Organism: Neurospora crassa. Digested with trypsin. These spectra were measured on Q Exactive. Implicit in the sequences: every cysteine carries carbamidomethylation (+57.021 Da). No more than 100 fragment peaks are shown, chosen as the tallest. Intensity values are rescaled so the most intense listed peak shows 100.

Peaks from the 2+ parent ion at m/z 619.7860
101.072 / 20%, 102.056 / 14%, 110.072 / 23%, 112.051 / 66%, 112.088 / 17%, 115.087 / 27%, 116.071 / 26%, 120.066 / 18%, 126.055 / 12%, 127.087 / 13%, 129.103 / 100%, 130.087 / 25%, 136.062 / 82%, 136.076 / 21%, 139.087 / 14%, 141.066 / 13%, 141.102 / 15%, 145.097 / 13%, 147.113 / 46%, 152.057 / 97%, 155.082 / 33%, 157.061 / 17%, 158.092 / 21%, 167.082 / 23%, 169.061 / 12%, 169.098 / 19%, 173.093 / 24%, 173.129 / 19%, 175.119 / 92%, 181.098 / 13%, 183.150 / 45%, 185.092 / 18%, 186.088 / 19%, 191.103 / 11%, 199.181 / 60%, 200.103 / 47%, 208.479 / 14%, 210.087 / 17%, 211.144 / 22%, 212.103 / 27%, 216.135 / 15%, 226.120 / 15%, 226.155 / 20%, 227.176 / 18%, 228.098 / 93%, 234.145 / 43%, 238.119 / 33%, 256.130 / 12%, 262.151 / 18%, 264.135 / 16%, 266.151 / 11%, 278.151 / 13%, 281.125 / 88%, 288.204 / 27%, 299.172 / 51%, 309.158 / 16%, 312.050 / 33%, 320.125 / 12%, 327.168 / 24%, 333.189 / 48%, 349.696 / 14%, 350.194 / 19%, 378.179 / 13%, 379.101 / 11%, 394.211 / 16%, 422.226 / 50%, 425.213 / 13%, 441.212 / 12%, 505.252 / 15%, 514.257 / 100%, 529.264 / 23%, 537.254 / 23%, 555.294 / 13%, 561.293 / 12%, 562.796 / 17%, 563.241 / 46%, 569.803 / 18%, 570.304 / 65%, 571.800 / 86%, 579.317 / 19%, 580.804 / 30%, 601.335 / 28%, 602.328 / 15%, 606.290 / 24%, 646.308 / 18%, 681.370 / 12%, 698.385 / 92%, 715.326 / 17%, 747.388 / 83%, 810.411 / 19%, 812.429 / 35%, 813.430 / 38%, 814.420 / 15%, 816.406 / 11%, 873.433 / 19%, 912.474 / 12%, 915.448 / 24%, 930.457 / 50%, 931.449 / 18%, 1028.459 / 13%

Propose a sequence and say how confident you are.
* LPGGS[+79.9663]PLDSTSK	99%

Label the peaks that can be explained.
{"y1-18": 129.103, "y1-17": 130.087, "y1": 147.113, "a2": 183.150, "b2": 211.144, "y2-18": 216.135, "y2": 234.145, "b5-98": 394.211, "y4": 422.226, "y11-98^2+": 514.257, "y5": 537.254, "y11^2+": 563.241, "y7": 747.388, "y8-98": 816.406, "y9-98": 873.433, "y10-98": 930.457}

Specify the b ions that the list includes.
b2.